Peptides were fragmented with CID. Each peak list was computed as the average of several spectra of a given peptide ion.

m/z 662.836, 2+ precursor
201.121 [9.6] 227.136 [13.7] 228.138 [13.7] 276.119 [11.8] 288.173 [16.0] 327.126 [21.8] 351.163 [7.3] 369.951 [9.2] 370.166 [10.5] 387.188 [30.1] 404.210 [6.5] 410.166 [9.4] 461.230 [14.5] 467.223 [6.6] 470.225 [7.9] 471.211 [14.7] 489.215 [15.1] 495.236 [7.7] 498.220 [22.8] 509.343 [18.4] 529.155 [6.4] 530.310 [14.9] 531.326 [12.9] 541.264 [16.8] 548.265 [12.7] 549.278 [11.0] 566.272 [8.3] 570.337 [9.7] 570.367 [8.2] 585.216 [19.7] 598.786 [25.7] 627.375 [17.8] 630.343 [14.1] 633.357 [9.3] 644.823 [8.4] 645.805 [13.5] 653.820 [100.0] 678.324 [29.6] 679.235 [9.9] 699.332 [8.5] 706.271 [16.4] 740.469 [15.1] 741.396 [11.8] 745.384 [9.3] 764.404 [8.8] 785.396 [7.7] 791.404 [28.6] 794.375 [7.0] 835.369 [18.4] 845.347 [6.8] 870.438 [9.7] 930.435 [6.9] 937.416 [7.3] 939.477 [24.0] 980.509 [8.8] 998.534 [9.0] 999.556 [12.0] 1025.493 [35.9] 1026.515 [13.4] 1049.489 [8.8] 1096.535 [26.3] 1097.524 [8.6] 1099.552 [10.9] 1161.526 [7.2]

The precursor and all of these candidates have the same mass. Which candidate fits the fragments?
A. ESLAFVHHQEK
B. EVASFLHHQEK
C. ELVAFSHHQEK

EVASFLHHQEK, labeled B. Looking at matched b and y ions, we get 6 for A, 9 for B and 5 for C.

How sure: confident
Ion assignments:
  201.12 a2
  387.19 b4
  404.21 y3
  461.23 b8++
  541.26 y4
  653.82 prec-H2O++
  678.32 y5
  791.40 y6
  1025.49 y8
  1049.49 b9
  1096.54 y9
  1097.52 y9 iso1
  1161.53 b10-NH3